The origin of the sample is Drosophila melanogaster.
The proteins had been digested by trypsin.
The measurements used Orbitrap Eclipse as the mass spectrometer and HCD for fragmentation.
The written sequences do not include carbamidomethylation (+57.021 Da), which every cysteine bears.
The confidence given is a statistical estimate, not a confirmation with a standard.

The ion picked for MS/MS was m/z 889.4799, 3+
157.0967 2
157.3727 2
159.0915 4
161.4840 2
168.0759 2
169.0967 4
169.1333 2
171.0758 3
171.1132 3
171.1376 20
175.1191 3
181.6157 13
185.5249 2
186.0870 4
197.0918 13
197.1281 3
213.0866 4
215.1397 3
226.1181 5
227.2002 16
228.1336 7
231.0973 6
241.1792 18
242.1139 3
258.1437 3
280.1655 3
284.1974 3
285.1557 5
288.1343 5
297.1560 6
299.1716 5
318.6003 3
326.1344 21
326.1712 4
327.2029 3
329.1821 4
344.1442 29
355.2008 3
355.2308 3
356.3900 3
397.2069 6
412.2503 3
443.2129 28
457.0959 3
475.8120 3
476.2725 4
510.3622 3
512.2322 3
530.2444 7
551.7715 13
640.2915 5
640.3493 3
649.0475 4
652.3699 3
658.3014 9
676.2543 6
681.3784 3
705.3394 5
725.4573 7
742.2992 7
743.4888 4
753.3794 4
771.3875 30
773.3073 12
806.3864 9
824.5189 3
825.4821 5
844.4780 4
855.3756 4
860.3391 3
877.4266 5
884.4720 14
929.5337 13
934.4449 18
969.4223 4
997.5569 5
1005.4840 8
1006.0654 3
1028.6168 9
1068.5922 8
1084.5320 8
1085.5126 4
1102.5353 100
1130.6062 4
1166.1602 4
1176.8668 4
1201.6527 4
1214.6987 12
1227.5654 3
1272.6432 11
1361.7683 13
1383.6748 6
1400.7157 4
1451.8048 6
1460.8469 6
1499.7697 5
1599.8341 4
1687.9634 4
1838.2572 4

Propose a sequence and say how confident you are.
{"[Acetyl]-ATEVSQLLLAVVQGIPAGATNDDLTK": 0.99}

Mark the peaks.
mz,ion
1102.54,y11
771.39,b7
344.14,b3
443.21,b4
326.13,b3-H2O
934.44,y9
884.47,b8
551.77,y11^2
197.09,b2-H2O
1272.64,y13
658.30,b6
806.39,y7
1084.53,y11-H2O
1005.48,y10
1068.59,b10
530.24,b5
228.13,int. VQ
231.10,int. TE
1451.80,b14
297.16,int. PAGA
1383.67,y14-NH3
299.17,int. QGI
285.16,int. VQG
997.56,b9
1499.77,y15
705.34,y6
226.12,int. PAG
640.29,b6-H2O
877.43,y8
186.09,int. QG
1085.51,y11-NH3
329.18,int. SQL
213.09,int. TE-H2O
476.27,y4
169.10,int. PA
753.38,b7-H2O
327.20,int. VVQ
284.20,int. LAV
215.14,int. LT
355.23,int. QLL
512.23,b5-H2O
197.13,int. LT-H2O
171.11,int. AV

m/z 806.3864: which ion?
The ion y7 accounts for m/z 806.3864: the last 7 residues (TNDDLTK), charge 1+.

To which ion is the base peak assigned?
m/z 1102.5353 represents y11, namely the last 11 residues (PAGATNDDLTK), charge 1+.

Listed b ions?
b3, b4, b5, b6, b7, b8, b9, b10 and b14.